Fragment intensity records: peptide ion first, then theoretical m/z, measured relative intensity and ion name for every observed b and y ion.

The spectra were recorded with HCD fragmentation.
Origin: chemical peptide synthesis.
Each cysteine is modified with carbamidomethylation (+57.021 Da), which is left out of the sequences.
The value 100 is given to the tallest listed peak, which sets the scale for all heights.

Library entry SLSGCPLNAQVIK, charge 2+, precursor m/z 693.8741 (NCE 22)
- 147.11/10 "y1"
- 201.12/21 "b2"
- 260.20/9 "y2"
- 288.16/12 "b3"
- 345.18/3 "b4"
- 359.27/5 "y3"
- 441.77/7 "y8^2"
- 487.32/5 "y4"
- 505.21/28 "b5"
- 521.79/12 "y9^2"
- 550.30/3 "y10^2"
- 558.36/7 "y5"
- 593.82/48 "y11^2"
- 650.36/3 "y12^2"
- 672.40/9 "y6"
- 715.34/3 "b7"
- 785.49/3 "y7"
- 829.39/2 "b8"
- 882.54/100 "y8"
- 900.42/2 "b9"
- 1028.48/2 "b10"
- 1042.57/7 "y9"
- 1099.59/12 "y10"
- 1127.55/3 "b11"
- 1186.62/18 "y11"
- 1240.64/3 "b12"

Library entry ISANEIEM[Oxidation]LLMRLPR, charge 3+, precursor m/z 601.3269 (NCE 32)
- 175.12/2 "y1"
- 201.12/16 "b2"
- 272.17/3 "y2"
- 385.26/3 "y3"
- 393.24/1 "y6^2"
- 515.25/2 "b5"
- 523.30/6 "y8^2"
- 587.83/22 "y9^2"
- 644.37/28 "y10^2"
- 708.89/21 "y11^2"
- 765.91/32 "y12^2"
- 801.43/64 "y13^2"
- 844.94/100 "y14^2"

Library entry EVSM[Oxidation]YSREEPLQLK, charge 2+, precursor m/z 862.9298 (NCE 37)
- 147.11/92 "y1"
- 229.12/33 "b2"
- 260.20/100 "y2"
- 316.15/8 "b3"
- 388.26/27 "y3"
- 463.19/4 "b4"
- 501.34/4 "y4"
- 564.24/14 "b9^2"
- 598.39/42 "y5"
- 612.76/6 "b10^2"
- 748.87/5 "y12^2"
- 998.42/13 "b8"
- 1099.61/6 "y9"
- 1127.47/74 "b9"
- 1262.67/15 "y10"
- 1337.60/27 "b11"
- 1465.66/6 "b12"

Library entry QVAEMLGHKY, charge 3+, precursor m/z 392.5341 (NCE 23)
- 182.08/10 "y1"
- 224.12/2 "y3^2"
- 228.13/4 "b2"
- 252.63/5 "y4^2"
- 309.17/10 "y5^2"
- 310.18/13 "y2"
- 374.69/25 "y6^2"
- 428.21/6 "b4"
- 439.22/22 "y7^2"
- 447.24/6 "y3"
- 474.73/100 "y8^2"
- 497.76/13 "b9^2"
- 504.26/41 "y4"
- 524.27/9 "y9^2"
- 559.25/4 "b5"
- 617.34/19 "y5"
- 748.38/15 "y6"
- 877.42/3 "y7"

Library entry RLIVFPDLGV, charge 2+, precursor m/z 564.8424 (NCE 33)
- 118.09/8 "y1"
- 175.11/20 "y2"
- 288.19/4 "y3"
- 383.28/3 "b3"
- 482.34/15 "b4"
- 500.27/8 "y5"
- 629.41/38 "b5"
- 647.34/2 "y6"
- 841.49/100 "b7"
- 954.58/14 "b8"
- 1011.60/15 "b9"

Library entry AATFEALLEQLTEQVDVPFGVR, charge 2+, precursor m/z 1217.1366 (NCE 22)
- 175.12/4 "y1"
- 331.21/3 "y3"
- 575.33/100 "y5"
- 591.28/3 "b6"
- 674.40/7 "y6"
- 704.36/6 "b7"
- 789.43/13 "y7"
- 817.45/5 "b8"
- 888.49/7 "y8"
- 946.49/7 "b9"
- 1016.55/8 "y9"
- 1074.55/5 "b10"
- 1145.59/6 "y10"
- 1187.63/11 "b11"
- 1246.64/12 "y11"
- 1288.68/3 "b12"
- 1359.73/6 "y12"
- 1417.72/3 "b13"
- 1487.79/6 "y13"
- 1545.78/5 "b14"
- 1616.83/8 "y14"
- 1644.85/9 "b15"
- 1729.91/4 "y15"
- 1759.87/6 "b16"
- 1843.00/1 "y16"
- 1858.94/14 "b17"

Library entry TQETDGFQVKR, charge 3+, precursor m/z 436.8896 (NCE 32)
- 175.12/80 "y1"
- 201.64/2 "y3^2"
- 230.11/49 "b2"
- 265.67/4 "y4^2"
- 303.21/54 "y2"
- 339.21/15 "y5^2"
- 359.16/5 "b3"
- 367.72/74 "y6^2"
- 402.28/79 "y3"
- 425.23/38 "y7^2"
- 475.76/47 "y8^2"
- 530.34/100 "y4"
- 540.28/15 "y9^2"
- 632.25/3 "b6"
- 677.41/26 "y5"
- 734.43/71 "y6"
- 849.46/54 "y7"
- 950.51/12 "y8"

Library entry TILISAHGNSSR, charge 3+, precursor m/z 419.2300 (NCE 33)
- 175.12/9 "y1"
- 215.14/37 "b2"
- 262.15/2 "y2"
- 328.22/3 "b3"
- 329.16/100 "y6^2"
- 349.18/4 "y3"
- 364.68/21 "y7^2"
- 408.19/71 "y8^2"
- 463.23/10 "y4"
- 464.73/37 "y9^2"
- 520.25/89 "y5"
- 521.28/32 "y10^2"
- 657.31/48 "y6"
- 728.34/22 "y7"
- 815.38/100 "y8"
- 928.46/9 "y9"

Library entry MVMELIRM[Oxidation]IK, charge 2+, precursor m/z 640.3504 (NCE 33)
- 147.11/43 "y1"
- 231.12/100 "b2"
- 260.20/10 "y2"
- 362.16/16 "b3"
- 395.25/4 "y6^2"
- 407.23/46 "y3"
- 459.78/6 "y7^2"
- 491.20/15 "b4"
- 510.76/5 "b8^2"
- 525.30/60 "y8^2"
- 563.33/18 "y4"
- 574.83/27 "y9^2"
- 604.28/6 "b5"
- 676.42/19 "y5"
- 789.50/31 "y6"
- 873.47/6 "b7"
- 918.54/33 "y7"
- 1020.50/8 "b8"
- 1049.58/77 "y8"
- 1133.59/8 "b9"
- 1148.65/13 "y9"

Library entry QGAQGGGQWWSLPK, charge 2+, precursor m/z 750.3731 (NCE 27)
- 147.11/6 "y1"
- 186.09/14 "b2"
- 244.17/100 "y2"
- 257.12/45 "b3"
- 357.25/13 "y3"
- 385.18/11 "b4"
- 444.28/28 "y4"
- 556.25/1 "b7"
- 622.31/10 "y11^2"
- 630.36/20 "y5"
- 657.83/3 "y12^2"
- 684.31/3 "b8"
- 816.44/17 "y6"
- 870.39/6 "b9"
- 944.50/6 "y7"
- 1001.52/15 "y8"
- 1058.54/25 "y9"
- 1115.56/79 "y10"
- 1243.62/18 "y11"
- 1256.58/7 "b12"
- 1314.66/3 "y12"
- 1371.68/1 "y13"

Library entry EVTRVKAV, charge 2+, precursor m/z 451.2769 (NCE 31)
- 118.09/34 "y1"
- 189.12/63 "y2"
- 229.12/11 "b2"
- 317.22/7 "y3"
- 386.76/18 "y7^2"
- 392.74/83 "b7^2"
- 486.27/18 "b4"
- 572.39/8 "y5"
- 673.44/100 "y6"
- 713.43/74 "b6"
- 772.50/18 "y7"
- 784.47/24 "b7"

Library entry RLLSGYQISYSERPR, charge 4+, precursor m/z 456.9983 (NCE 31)
- 175.12/6 "y1"
- 214.64/5 "y3^2"
- 270.19/5 "b2"
- 272.17/7 "y2"
- 322.68/4 "y5^2"
- 345.70/1 "b6^2"
- 383.28/8 "b3"
- 404.21/11 "y6^2"
- 428.27/4 "y3"
- 447.73/77 "y7^2"
- 470.31/9 "b4"
- 504.27/100 "y8^2"
- 527.33/89 "b5"
- 557.32/2 "y4"
- 568.30/54 "y9^2"
- 644.35/3 "y5"
- 649.83/3 "y10^2"
- 678.34/4 "y11^2"
- 690.39/26 "b6"
- 807.41/2 "y6"
- 818.45/12 "b7"
- 894.44/4 "y7"

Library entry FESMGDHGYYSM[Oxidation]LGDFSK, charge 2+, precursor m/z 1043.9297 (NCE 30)
- 147.11/52 "y1"
- 234.14/97 "y2"
- 277.12/60 "b2"
- 364.15/56 "b3"
- 381.21/100 "y3"
- 496.24/20 "y4"
- 553.26/89 "y5"
- 666.35/44 "y6"
- 667.24/12 "b6"
- 710.81/33 "y12^2"
- 796.84/13 "y14^2"
- 804.30/42 "b7"
- 813.38/10 "y7"
- 861.32/42 "b8"
- 862.36/13 "y15^2"
- 900.41/18 "y8"
- 905.87/68 "y16^2"
- 970.40/12 "y17^2"
- 1024.38/56 "b9"
- 1063.48/18 "y9"
- 1187.45/44 "b10"
- 1274.48/17 "b11"
- 1283.56/32 "y11"
- 1420.62/30 "y12"